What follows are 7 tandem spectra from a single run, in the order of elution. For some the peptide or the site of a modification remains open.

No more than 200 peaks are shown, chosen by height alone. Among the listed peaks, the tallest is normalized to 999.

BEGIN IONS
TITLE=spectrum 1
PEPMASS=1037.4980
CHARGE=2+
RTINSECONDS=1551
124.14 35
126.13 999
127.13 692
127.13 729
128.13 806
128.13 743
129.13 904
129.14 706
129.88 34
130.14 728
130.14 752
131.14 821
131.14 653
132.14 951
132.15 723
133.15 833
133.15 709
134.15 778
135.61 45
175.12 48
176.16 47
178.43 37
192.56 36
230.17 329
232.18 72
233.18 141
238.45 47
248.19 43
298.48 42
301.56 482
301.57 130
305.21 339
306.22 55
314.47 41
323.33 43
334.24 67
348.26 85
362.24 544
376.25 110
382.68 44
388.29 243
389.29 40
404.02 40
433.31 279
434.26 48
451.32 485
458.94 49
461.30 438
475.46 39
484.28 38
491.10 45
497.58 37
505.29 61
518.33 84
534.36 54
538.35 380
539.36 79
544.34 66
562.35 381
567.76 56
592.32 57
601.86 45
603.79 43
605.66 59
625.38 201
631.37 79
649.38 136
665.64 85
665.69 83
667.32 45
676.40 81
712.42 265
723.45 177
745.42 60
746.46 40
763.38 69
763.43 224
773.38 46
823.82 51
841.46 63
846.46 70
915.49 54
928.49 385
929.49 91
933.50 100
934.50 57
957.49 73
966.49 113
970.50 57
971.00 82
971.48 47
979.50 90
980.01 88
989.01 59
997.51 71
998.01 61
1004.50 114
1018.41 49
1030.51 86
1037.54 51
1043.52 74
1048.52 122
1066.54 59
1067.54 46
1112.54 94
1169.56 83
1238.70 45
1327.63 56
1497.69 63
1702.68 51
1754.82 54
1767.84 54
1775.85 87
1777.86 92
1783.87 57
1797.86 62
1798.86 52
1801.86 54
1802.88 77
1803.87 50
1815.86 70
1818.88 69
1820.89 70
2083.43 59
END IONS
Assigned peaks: 126.13 [reporter], 127.13 [reporter], 127.13 [reporter], 128.13 [reporter], 128.13 [reporter], 129.13 [reporter], 129.14 [reporter], 130.14 [reporter], 130.14 [reporter], 131.14 [reporter], 131.14 [reporter], 132.14 [reporter], 132.15 [reporter], 133.15 [reporter], 133.15 [reporter], 134.15 [reporter], 305.21 [intact tag], 306.22 [intact tag iso1], 334.24 [a1], 362.24 [b1], 433.31 [a2], 451.32 [y1], 461.30 [b2], 534.36 [a3], 538.35 [y2], 539.36 [y2 iso1], 544.34 [b3-18], 562.35 [b3], 625.38 [y3], 631.37 [b4-18], 649.38 [b4], 712.42 [y4], 745.42 [b5-18], 763.43 [b5], 841.46 [y5], 846.46 [b6-18], 928.49 [y6], 929.49 [y6 iso1], 933.50 [b7-98], 934.50 [b7-98 iso1], 1043.52 [y7], 1048.52 [b8-98], 1112.54 [y8-98], 1327.63 [y10-98]
Sequence: [TMTpro]-GVTSNTS[Phospho]DSESSSK[TMTpro]
Reliability: strong
Other contenders: [TMTpro]-GVTSNT[Phospho]SDSESSSK[TMTpro] - very weak
Positional isomers that this scan does not fully resolve.
Modifications: a TMTpro tag on the N-terminus, phosphorylation on S7 and a TMTpro tag on K14
Formula: C68[13C]14H139N18[15N]4O37P
Calculated monoisotopic mass: 2072.9760 Da
Error: +2.6 ppm
Observed mass: 2072.981 Da

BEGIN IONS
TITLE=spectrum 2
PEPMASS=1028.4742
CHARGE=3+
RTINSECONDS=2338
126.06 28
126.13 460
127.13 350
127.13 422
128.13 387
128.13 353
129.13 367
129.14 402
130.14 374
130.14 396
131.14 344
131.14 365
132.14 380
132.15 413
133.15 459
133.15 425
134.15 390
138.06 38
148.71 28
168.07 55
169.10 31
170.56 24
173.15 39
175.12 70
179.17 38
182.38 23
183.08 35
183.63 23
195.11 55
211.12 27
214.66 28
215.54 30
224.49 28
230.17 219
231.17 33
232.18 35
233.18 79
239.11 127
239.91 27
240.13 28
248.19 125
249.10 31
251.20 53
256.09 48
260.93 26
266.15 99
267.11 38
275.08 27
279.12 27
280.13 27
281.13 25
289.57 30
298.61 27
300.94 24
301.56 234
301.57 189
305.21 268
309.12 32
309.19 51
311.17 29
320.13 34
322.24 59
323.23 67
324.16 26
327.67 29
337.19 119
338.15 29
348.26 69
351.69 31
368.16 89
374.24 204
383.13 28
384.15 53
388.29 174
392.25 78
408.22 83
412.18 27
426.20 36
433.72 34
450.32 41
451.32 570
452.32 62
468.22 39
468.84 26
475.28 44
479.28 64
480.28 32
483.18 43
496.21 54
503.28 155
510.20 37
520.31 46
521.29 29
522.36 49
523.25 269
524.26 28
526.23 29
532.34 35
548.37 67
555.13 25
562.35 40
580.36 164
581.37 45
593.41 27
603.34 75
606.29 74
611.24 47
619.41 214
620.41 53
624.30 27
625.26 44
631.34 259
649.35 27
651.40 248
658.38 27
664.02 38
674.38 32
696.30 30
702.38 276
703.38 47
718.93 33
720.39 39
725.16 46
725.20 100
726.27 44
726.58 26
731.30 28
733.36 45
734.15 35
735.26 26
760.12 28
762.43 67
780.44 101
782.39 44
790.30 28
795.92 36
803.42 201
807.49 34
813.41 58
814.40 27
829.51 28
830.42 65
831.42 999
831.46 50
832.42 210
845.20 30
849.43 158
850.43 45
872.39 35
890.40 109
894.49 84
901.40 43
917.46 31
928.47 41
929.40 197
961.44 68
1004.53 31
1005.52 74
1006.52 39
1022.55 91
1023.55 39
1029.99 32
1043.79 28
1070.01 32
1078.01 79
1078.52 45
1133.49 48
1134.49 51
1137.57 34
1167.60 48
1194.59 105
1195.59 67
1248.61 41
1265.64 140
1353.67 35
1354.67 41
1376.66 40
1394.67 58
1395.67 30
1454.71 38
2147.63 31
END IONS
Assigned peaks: 126.13 [reporter], 127.13 [reporter], 127.13 [reporter], 128.13 [reporter], 128.13 [reporter], 129.13 [reporter], 129.14 [reporter], 130.14 [reporter], 130.14 [reporter], 131.14 [reporter], 131.14 [reporter], 132.14 [reporter], 132.15 [reporter], 133.15 [reporter], 133.15 [reporter], 134.15 [reporter], 169.10 [internal-PA], 195.11 [internal-PP], 211.12 [internal-TH-28], 239.11 [internal-TH], 240.13 [internal-PAA], 249.10 [internal-HE-18], 266.15 [internal-PPA], 267.11 [internal-HE], 305.21 [intact tag], 311.17 [internal-PAAA], 320.13 [internal-HEA-18], 324.16 [internal-EPP], 337.19 [internal-PPAA], 338.15 [internal-HEA], 368.16 [internal-THE], 408.22 [internal-PPAAA], 426.20 [internal-QAEP], 451.32 [y1], 452.32 [y1 iso1], 483.18 [internal-DTHE], 503.28 [b2-98], 523.25 [internal-PPAAAD], 524.26 [internal-PPAAAD iso1], 562.35 [y2-18], 580.36 [y2], 581.37 [y2 iso1], 631.34 [b3-98], 651.40 [y3], 702.38 [b4-98], 703.38 [b4-98 iso1], 762.43 [y4-18], 780.44 [y4], 831.42 [b5-98], 832.42 [b5-98 iso1], 894.49 [y5], 901.40 [a5], 928.47 [b6-98], 929.40 [b5], 1004.53 [y6-18], 1005.52 [y6-17], 1006.52 [y6-17 iso1], 1022.55 [y6], 1023.55 [y6 iso1], 1078.01 [y18(2+)], 1078.52 [y18(2+) iso1], 1137.57 [y7], 1167.60 [b9-98], 1194.59 [y8], 1195.59 [y8 iso1], 1248.61 [y9-17], 1265.64 [y9], 1353.67 [b11-98], 1354.67 [b11-98 iso1], 1376.66 [y10-18], 1394.67 [y10], 1395.67 [y10 iso1], 1454.71 [b12-98]
Sequence: [TMTpro]-S[Phospho]EQAEPPAAADTHEAGDQNEAEK[TMTpro]
Reliability: very strong
Modifications: a TMTpro tag on the N-terminus, phosphorylation on S1 and a TMTpro tag on K23
Formula: C112[13C]14H198N31[15N]4O52P
Calculated monoisotopic mass: 3082.4014 Da
Error: -0.2 ppm
Observed mass: 3082.401 Da

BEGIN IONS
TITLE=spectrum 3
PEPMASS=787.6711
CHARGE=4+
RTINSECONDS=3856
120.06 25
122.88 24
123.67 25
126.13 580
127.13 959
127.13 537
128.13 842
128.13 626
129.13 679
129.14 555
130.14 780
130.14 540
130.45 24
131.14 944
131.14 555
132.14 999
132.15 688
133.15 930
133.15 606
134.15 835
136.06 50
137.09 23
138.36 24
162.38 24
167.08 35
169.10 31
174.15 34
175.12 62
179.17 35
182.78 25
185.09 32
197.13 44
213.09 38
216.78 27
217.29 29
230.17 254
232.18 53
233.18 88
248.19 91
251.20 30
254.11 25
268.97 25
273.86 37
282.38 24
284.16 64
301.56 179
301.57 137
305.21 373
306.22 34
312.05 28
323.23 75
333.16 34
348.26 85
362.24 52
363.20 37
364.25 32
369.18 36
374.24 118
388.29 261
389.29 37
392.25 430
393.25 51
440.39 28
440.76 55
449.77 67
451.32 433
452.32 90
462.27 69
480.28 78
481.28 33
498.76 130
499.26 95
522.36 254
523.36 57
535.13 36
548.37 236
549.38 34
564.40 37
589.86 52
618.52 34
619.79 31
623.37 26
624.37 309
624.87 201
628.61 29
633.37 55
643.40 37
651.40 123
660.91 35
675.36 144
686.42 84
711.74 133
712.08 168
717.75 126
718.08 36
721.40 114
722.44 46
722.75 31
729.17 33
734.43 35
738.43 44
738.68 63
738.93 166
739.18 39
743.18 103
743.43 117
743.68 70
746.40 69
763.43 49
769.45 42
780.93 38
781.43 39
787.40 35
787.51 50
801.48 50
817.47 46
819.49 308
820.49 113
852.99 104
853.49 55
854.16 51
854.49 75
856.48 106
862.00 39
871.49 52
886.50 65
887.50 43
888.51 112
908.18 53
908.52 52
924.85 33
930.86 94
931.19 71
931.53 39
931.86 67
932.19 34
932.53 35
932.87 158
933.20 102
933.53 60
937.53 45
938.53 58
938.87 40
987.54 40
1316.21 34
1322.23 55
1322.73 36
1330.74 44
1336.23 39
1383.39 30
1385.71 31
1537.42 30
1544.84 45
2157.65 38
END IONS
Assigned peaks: 126.13 [reporter], 127.13 [reporter], 127.13 [reporter], 128.13 [reporter], 128.13 [reporter], 129.13 [reporter], 129.14 [reporter], 130.14 [reporter], 130.14 [reporter], 131.14 [reporter], 131.14 [reporter], 132.14 [reporter], 132.15 [reporter], 133.15 [reporter], 133.15 [reporter], 134.15 [reporter], 305.21 [intact tag], 306.22 [intact tag iso1], 364.25 [a1], 369.18 [internal-PAEA], 392.25 [b1], 393.25 [b1 iso1], 451.32 [y1], 452.32 [y1 iso1], 522.36 [y2], 523.36 [y2 iso1], 589.86 [b6(2+)], 624.37 [b7-98(2+)], 624.87 [b7-98(2+) iso1], 651.40 [y3], 660.91 [y7-98(2+)], 675.36 [b4], 721.40 [b12(3+)], 722.44 [y4], 746.40 [b5], 780.93 [b10-98(2+)], 781.43 [b10-98(2+) iso1], 801.48 [y5-18], 817.47 [internal-PSEAK[TMTpro]], 819.49 [y5], 820.49 [y5 iso1], 852.99 [y11-98(2+)], 853.49 [y11-98(2+) iso1], 888.51 [y6-98]
Sequence: [TMTpro]-SPGEAK[TMTpro]S[Phospho]PSEAK[TMTpro]S[Phospho]PAEAK[TMTpro]
Reliability: very strong
Modifications: a TMTpro tag on the N-terminus, a TMTpro tag on K6, phosphorylation on S7, a TMTpro tag on K12, phosphorylation on S13 and a TMTpro tag on K18
Formula: C106[13C]28H225N25[15N]8O47P2
Calculated monoisotopic mass: 3146.6408 Da
Error: +4.6 ppm
Observed mass: 3146.655 Da

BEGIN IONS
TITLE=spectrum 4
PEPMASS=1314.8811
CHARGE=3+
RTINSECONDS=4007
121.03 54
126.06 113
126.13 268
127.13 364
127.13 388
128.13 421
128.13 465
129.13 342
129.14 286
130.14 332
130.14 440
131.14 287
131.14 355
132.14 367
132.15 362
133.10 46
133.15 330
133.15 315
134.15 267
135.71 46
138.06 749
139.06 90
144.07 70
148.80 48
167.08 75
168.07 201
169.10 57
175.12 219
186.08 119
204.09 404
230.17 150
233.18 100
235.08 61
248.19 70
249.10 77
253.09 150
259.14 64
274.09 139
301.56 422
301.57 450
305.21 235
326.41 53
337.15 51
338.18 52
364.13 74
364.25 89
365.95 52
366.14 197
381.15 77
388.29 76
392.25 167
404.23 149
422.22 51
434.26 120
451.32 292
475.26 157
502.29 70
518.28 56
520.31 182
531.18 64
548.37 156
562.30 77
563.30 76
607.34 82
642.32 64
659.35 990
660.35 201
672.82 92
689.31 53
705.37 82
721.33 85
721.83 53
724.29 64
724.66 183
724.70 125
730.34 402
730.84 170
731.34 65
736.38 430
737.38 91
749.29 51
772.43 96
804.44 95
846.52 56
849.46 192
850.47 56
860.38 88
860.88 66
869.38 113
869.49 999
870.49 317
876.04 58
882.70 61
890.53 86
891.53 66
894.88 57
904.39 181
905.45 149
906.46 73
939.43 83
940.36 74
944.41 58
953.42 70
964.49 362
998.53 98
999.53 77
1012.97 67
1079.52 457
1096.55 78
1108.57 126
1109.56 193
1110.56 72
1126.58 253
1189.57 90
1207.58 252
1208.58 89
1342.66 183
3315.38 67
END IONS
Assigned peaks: 126.13 [reporter], 127.13 [reporter], 127.13 [reporter], 128.13 [reporter], 128.13 [reporter], 129.13 [reporter], 129.14 [reporter], 130.14 [reporter], 130.14 [reporter], 131.14 [reporter], 131.14 [reporter], 132.14 [reporter], 132.15 [reporter], 133.15 [reporter], 133.15 [reporter], 134.15 [reporter], 175.12 [y1], 253.09 [internal-HD], 259.14 [y2-17], 305.21 [intact tag], 364.25 [a1], 381.15 [internal-DQH], 392.25 [b1], 404.23 [y4], 475.26 [y5], 502.29 [b2-18], 520.31 [b2], 531.18 [internal-HDYD], 562.30 [y6], 607.34 [b3], 642.32 [y7-17], 659.35 [y7], 660.35 [y7 iso1], 672.82 [b9(2+)], 721.33 [b10-18(2+)], 721.83 [b10-18(2+) iso1], 730.34 [b10(2+)], 730.84 [b10(2+) iso1], 731.34 [b10(2+) iso2], 736.38 [b4], 737.38 [b4 iso1], 772.43 [y8], 849.46 [b5], 850.47 [b5 iso1], 860.38 [b12-18(2+)], 860.88 [b12-18(2+) iso1], 869.38 [b12(2+)], 869.49 [y9], 870.49 [y9 iso1], 953.42 [b14-98(2+)], 964.49 [b6], 998.53 [y10], 999.53 [y10 iso1], 1079.52 [b7], 1108.57 [y11-18], 1109.56 [y11-17], 1110.56 [y11-17 iso1], 1126.58 [y11], 1189.57 [b8-18], 1207.58 [b8], 1208.58 [b8 iso1], 1342.66 [y13]
Sequence: [TMTpro]-SQSELDDQHDYDS[Phospho]VAS[Phospho]DEDTDQEPLPSAGATR
Reliability: strong
Modifications: a TMTpro tag on the N-terminus, phosphorylation on S13 and phosphorylation on S16
Formula: C148[13C]7H239N41[15N]2O73P2
Calculated monoisotopic mass: 3941.5962 Da
Error: +6.4 ppm
Observed mass: 3941.621 Da

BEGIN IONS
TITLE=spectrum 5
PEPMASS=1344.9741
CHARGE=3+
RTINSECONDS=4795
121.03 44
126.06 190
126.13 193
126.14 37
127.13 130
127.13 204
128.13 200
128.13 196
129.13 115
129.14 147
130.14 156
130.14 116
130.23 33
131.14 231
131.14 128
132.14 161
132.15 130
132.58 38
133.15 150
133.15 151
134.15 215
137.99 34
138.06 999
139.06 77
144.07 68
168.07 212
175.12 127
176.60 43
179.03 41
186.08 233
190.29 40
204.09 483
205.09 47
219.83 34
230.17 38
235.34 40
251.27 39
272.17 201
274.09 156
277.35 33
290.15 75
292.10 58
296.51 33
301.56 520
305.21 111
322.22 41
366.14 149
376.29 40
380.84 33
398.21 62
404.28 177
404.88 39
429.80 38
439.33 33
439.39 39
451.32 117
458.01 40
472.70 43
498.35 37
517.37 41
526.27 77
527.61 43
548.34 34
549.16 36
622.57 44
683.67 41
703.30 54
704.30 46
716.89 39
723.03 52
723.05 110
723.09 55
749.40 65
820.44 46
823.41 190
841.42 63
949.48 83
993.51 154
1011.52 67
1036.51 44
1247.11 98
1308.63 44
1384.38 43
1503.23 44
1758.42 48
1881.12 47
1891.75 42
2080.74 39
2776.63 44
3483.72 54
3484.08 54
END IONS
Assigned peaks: 126.13 [reporter], 127.13 [reporter], 127.13 [reporter], 128.13 [reporter], 128.13 [reporter], 129.13 [reporter], 129.14 [reporter], 130.14 [reporter], 130.14 [reporter], 131.14 [reporter], 131.14 [reporter], 132.14 [reporter], 132.15 [reporter], 133.15 [reporter], 133.15 [reporter], 134.15 [reporter], 175.12 [y1], 272.17 [y2], 305.21 [intact tag], 376.29 [a1], 398.21 [y4-98], 404.28 [b1], 526.27 [y5-98], 749.40 [b4], 820.44 [b5], 823.41 [y8-98], 949.48 [b6], 993.51 [y10-98], 1036.51 [b7]
Sequence: [TMTpro]-VSEEAESQQWDTSK[TMTpro]GDQVSQNGLPAEQGS[Phospho]PR
Reliability: strong
Modifications: a TMTpro tag on the N-terminus, a TMTpro tag on K14 and phosphorylation on S29
Formula: C153[13C]14H265N44[15N]4O65P
Calculated monoisotopic mass: 4031.8995 Da
Error: +0.2 ppm
Observed mass: 4031.900 Da

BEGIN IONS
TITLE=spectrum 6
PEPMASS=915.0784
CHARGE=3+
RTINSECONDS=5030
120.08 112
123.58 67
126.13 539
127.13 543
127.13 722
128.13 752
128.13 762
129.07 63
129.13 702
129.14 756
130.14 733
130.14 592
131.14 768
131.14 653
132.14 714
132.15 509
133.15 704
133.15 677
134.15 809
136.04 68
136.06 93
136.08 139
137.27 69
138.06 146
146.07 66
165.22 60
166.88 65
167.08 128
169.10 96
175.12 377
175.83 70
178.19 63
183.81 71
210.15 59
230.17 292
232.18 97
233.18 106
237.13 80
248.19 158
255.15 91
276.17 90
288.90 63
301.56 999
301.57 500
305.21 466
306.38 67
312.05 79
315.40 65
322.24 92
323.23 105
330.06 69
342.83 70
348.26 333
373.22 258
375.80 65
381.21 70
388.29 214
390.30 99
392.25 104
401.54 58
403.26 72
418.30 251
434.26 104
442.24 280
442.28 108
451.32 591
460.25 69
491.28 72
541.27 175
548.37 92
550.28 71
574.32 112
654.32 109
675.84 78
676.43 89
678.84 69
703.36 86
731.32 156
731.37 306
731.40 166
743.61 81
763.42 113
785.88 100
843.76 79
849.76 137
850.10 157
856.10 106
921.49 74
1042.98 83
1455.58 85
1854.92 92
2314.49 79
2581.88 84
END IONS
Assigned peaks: 120.08 [imm F], 126.13 [reporter], 127.13 [reporter], 127.13 [reporter], 128.13 [reporter], 128.13 [reporter], 129.13 [reporter], 129.14 [reporter], 130.14 [reporter], 130.14 [reporter], 131.14 [reporter], 131.14 [reporter], 132.14 [reporter], 132.15 [reporter], 133.15 [reporter], 133.15 [reporter], 134.15 [reporter], 175.12 [y1], 276.17 [y2], 305.21 [intact tag], 373.22 [y3], 390.30 [a1], 418.30 [b1], 442.24 [y4-98], 541.27 [y10-98(2+)], 654.32 [y6-98], 763.42 [b4], 921.49 [b6]
Sequence: [TMTpro]-LEESASFESLS[Phospho]PSSRPDS[Phospho]PTR
Reliability: weak
Other contenders: [TMTpro]-LEESASFES[Phospho]LSPSSRPDS[Phospho]PTR - very weak; [TMTpro]-LEESASFESLS[Phospho]PSS[Phospho]RPDSPTR - very weak; [TMTpro]-LEESASFESLS[Phospho]PS[Phospho]SRPDSPTR - very weak
Positional isomers that this scan does not fully resolve.
Observed mass: 2742.213 Da

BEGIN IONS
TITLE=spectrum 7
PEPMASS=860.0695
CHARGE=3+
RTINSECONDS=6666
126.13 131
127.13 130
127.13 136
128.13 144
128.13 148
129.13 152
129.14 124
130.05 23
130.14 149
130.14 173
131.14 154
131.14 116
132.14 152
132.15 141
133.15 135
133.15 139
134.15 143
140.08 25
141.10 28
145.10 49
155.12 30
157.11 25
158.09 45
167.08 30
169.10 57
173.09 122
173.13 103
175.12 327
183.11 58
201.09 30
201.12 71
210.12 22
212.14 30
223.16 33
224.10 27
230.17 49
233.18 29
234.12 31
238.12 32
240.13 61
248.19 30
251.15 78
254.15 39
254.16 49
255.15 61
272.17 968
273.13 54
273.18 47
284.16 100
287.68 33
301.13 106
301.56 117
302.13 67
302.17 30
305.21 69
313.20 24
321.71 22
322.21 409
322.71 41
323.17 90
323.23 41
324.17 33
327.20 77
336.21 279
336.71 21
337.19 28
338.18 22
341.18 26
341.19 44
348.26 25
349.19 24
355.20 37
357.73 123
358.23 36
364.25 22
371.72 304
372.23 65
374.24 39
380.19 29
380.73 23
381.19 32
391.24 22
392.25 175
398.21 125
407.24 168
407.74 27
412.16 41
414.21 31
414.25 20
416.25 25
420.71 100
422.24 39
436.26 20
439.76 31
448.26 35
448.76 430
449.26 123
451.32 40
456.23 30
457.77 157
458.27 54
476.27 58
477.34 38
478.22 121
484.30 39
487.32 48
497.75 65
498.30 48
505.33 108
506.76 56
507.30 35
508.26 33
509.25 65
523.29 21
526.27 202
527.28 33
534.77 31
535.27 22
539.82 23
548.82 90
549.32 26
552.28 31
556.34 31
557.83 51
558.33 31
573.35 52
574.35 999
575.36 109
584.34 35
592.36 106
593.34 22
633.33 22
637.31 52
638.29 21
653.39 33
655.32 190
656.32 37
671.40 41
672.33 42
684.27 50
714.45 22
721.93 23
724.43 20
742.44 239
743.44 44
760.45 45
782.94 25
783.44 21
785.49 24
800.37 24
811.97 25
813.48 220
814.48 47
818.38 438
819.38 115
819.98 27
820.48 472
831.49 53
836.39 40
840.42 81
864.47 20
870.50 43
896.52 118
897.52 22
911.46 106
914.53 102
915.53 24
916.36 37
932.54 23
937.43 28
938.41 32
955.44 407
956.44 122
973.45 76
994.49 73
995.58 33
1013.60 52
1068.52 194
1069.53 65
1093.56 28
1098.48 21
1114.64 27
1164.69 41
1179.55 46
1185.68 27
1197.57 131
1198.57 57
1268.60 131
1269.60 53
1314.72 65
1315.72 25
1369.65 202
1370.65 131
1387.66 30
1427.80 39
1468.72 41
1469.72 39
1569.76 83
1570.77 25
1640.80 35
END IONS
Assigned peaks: 126.13 [reporter], 127.13 [reporter], 127.13 [reporter], 128.13 [reporter], 128.13 [reporter], 129.13 [reporter], 129.14 [reporter], 130.14 [reporter], 130.14 [reporter], 131.14 [reporter], 131.14 [reporter], 132.14 [reporter], 132.15 [reporter], 133.15 [reporter], 133.15 [reporter], 134.15 [reporter], 141.10 [internal-PA-28], 145.10 [internal-AT-28], 157.11 [y1-18], 158.09 [y1-17], 169.10 [internal-PA], 173.09 [internal-AT], 173.13 [internal-TV-28], 175.12 [y1], 183.11 [internal-TV-18], 201.09 [internal-AE], 201.12 [internal-TV], 223.16 [internal-LH-28], 240.13 [internal-PAA], 251.15 [internal-LH], 254.16 [y2-18], 255.15 [y2-17], 272.17 [y2], 273.13 [internal-HY-28], 273.18 [y2 iso1], 284.16 [internal-TVT-18], 301.13 [internal-HY], 302.13 [internal-TAE], 302.17 [internal-TVT], 305.21 [intact tag], 341.18 [internal-PAAT], 341.19 [y3-98], 364.25 [a1], 380.19 [internal-ELH], 392.25 [b1], 398.21 [y4-98], 414.21 [internal-LHY], 477.34 [a2], 478.22 [y8-98(2+)], 487.32 [b2-18], 505.33 [b2], 526.27 [y5-98], 527.28 [y5-98 iso1], 534.77 [y9-98(2+)], 535.27 [y9-98(2+) iso1], 574.35 [b3-98], 575.36 [b3-98 iso1], 655.32 [y6-98], 656.32 [y6-98 iso1], 671.40 [b4-98], 672.33 [b3], 742.44 [b5-98], 743.44 [b5-98 iso1], 782.94 [b13-98(2+)], 783.44 [b13-98(2+) iso1], 813.48 [b6-98], 814.48 [b6-98 iso1], 818.38 [y7-98], 819.38 [y7-98 iso1], 840.42 [b5], 864.47 [b14-98(2+)], 911.46 [b6], 914.53 [b7-98], 915.53 [b7-98 iso1], 916.36 [y7], 955.44 [y8-98], 956.44 [y8-98 iso1], 994.49 [b7-18], 1013.60 [b8-98], 1068.52 [y9-98], 1069.53 [y9-98 iso1], 1093.56 [b8-18], 1114.64 [b9-98], 1185.68 [b10-98], 1197.57 [y10-98], 1198.57 [y10-98 iso1], 1268.60 [y11-98], 1269.60 [y11-98 iso1], 1314.72 [b11-98], 1315.72 [b11-98 iso1], 1369.65 [y12-98], 1370.65 [y12-98 iso1], 1427.80 [b12-98], 1468.72 [y13-98], 1469.72 [y13-98 iso1], 1569.76 [y14-98], 1570.77 [y14-98 iso1], 1640.80 [y15-98]
Sequence: [TMTpro]-SLS[Phospho]PAATVTAELHYEQGS[Phospho]PR
Reliability: very strong
Modifications: a TMTpro tag on the N-terminus, phosphorylation on S3 and phosphorylation on S18
Formula: C99[13C]7H171N27[15N]2O41P2
Calculated monoisotopic mass: 2577.1838 Da
Error: +1.1 ppm
Observed mass: 2577.187 Da

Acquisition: The sample originates from Mus musculus. Sample details: material: brain. Protein digestion was performed with trypsin. Instrument: Q Exactive HF (fragmentation by HCD).